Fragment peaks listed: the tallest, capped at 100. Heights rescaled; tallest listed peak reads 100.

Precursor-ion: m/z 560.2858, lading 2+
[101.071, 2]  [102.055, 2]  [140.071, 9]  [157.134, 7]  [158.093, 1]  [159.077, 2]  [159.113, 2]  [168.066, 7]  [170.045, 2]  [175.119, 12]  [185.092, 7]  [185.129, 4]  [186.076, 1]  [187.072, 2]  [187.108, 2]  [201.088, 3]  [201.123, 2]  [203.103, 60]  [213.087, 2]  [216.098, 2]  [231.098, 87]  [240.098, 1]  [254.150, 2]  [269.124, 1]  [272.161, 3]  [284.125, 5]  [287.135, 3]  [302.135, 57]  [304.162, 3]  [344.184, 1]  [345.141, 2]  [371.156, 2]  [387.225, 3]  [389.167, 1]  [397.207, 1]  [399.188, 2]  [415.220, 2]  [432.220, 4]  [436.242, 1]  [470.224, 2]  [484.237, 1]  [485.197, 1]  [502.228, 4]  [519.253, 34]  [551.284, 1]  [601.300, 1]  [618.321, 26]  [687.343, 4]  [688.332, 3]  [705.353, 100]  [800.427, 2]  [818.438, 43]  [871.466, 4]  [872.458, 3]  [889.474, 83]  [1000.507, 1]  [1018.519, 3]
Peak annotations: 175.119 is y1+ +R, 304.162 is y2+ +E, 432.220 is y3+ +Q, 519.253 is y4+ +S, 618.321 is y5+ +V, 705.353 is y6+ +S, 818.438 is y7+ +L, 889.474 is y8+ +A, 1018.519 is y9+ +E, 231.098 is b2+ +TE, 302.135 is b3+ +A, 415.220 is b4+ +L, 158.093 is y1-NH3+, 287.135 is y2-NH3+, 502.228 is y4-NH3+, 601.300 is y5-NH3+, 687.343 is y6-H2O+, 688.332 is y6-NH3+, 800.427 is y7-H2O+, 871.466 is y8-H2O+, 1000.507 is y9-H2O+, 213.087 is b2-H2O+, 284.125 is b3-H2O+, 397.207 is b4-H2O+, 484.237 is b5-H2O+, 203.103 is a2+, 387.225 is a4+, 551.284 is parent-H2O++, 157.134 is internal-AL-CO, 159.113 is internal-SV-CO, 185.129 is internal-AL, 187.108 is internal-SV, 201.088 is internal-EA, 201.123 is internal-LS, 216.098 is internal-SQ, 254.150 is internal-ALS-H2O, 272.161 is internal-ALS, 345.141 is internal-SQE, 101.071 is Imm-Q, 102.055 is Imm-E
Putative peptide: TEALSVSQER, probability 0.99
Modifications: none | Formula: C45H78N14O19 | Theoretical neutral mass: 1118.5568 Da | Intensity explained: 93% | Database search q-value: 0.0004 | Source protein: Histone H1t (H1-6, P22492) | Location: 49-58 | Species: Homo sapiens | Residues the ladder does not order: none

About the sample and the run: Sample organism: Homo sapiens. Digestion enzyme: trypsin. Instrument of acquisition: Orbitrap Fusion Lumos.